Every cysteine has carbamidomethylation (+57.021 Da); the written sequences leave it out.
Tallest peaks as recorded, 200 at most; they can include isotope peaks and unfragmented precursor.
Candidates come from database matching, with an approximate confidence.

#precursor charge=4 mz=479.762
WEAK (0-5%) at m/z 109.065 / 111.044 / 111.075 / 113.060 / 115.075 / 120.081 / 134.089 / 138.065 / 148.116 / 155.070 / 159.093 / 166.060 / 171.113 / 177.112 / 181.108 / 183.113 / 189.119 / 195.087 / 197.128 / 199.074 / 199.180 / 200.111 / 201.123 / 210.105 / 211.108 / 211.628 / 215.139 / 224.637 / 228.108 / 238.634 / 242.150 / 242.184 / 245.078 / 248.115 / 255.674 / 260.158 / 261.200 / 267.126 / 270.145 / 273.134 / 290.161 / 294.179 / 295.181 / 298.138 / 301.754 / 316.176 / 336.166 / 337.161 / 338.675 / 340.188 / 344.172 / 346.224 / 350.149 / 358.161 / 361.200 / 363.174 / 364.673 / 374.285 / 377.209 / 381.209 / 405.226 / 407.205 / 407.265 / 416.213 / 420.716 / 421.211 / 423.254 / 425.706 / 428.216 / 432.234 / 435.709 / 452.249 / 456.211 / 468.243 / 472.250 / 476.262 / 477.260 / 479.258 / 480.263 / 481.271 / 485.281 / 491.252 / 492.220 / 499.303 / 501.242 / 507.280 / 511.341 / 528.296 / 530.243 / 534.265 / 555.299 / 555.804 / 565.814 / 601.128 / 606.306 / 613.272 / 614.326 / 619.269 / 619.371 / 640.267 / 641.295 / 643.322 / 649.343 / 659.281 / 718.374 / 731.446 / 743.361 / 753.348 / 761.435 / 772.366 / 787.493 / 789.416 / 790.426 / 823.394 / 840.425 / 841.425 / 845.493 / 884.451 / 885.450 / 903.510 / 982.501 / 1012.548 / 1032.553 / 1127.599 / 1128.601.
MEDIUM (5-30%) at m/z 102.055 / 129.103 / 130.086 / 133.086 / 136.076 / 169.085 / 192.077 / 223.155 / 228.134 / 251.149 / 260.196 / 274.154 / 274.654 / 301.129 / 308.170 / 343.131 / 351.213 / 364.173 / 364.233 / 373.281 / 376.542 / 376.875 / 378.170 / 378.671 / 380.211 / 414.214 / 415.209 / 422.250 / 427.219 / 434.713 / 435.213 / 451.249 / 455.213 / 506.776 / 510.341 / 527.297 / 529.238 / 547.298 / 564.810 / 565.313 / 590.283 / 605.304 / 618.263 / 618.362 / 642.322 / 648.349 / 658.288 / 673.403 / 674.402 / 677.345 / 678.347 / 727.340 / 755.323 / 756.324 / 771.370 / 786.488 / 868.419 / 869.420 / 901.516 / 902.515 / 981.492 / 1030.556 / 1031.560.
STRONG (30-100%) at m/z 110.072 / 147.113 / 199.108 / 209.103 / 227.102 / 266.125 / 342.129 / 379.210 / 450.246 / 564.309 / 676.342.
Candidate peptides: {"AHGLAPEIPEDLYHLIK": "near certain"}
Mods: none; Formula: C89H138N22O25; Backbone bonds with an ion: 15 of 16; Order taken from the database: A1-H2
Ion assignments:
450.246 → b5
676.342 → b7
110.072 → immonium H
227.102 → int(PE)
199.108 → int(PE-CO)
564.309 → y9 2+
379.210 → b4
147.113 → y1
209.103 → b2
266.125 → b3
342.129 → int(PED)
451.249 → b5 isotope
901.516 → y7
564.810 → y9 2+ isotope
130.086 → y1-NH3
129.103 → y1-H2O
376.542 → y9 3+
677.345 → b7 isotope
260.196 → y2
1030.556 → y8
274.154 → b6 2+
510.341 → y4
422.250 → a5
376.875 → y9 3+ isotope
673.403 → y5
414.214 → int(LYH)
351.213 → a4
251.149 → int(HL)
455.213 → int(IPED)
136.076 → immonium Y
565.313 → y9 2+ 2nd isotope
373.281 → y3
902.515 → y7 isotope
1031.560 → y8 isotope
648.349 → a7
529.238 → int(DLYH)
786.488 → y6
380.211 → b4 isotope
301.129 → int(YH)
527.297 → int(LYHL)
678.347 → b7 2nd isotope
506.776 → y8-H2O 2+
274.654 → b6 2+ isotope
674.402 → y5 isotope
547.298 → b6
364.233 → int(HLI)
102.055 → immonium E
308.170 → int(HGL)
343.131 → int(PED) isotope
223.155 → int(HL-CO)
511.341 → y4 isotope
432.234 → b5-H2O
181.108 → a2
195.087 → int(HG)
377.209 → y9 3+ 2nd isotope
267.126 → b3 isotope
338.675 → b7 2+
452.249 → b5 2nd isotope
423.254 → a5 isotope
787.493 → y6 isotope
298.138 → int(APE)
340.188 → int(PEI)
261.200 → y2 isotope
528.296 → int(LYHL) isotope
555.299 → y9-H2O 2+
228.108 → int(PE) isotope
200.111 → int(PE-CO) isotope
361.200 → b4-H2O
242.150 → int(GLA)
255.674 → y4 2+
530.243 → int(DLYH) isotope
245.078 → int(ED)
555.804 → y9-H2O 2+ isotope
148.116 → y1 isotope
210.105 → b2 isotope
358.161 → int(EDL)
565.814 → y9 2+ 3rd isotope
273.134 → int(YH-CO)
1012.548 → y8-H2O
111.075 → immonium H isotope
507.280 → y8-H2O 2+ isotope
248.115 → b3-H2O
171.113 → int(GL)
374.285 → y3 isotope

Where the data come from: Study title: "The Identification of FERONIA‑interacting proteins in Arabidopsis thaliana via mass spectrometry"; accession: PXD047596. The sample is from Arabidopsis thaliana. The peptides result from digestion with trypsin. Instrument used: Q Exactive HF-X. Fragmentation used: HCD.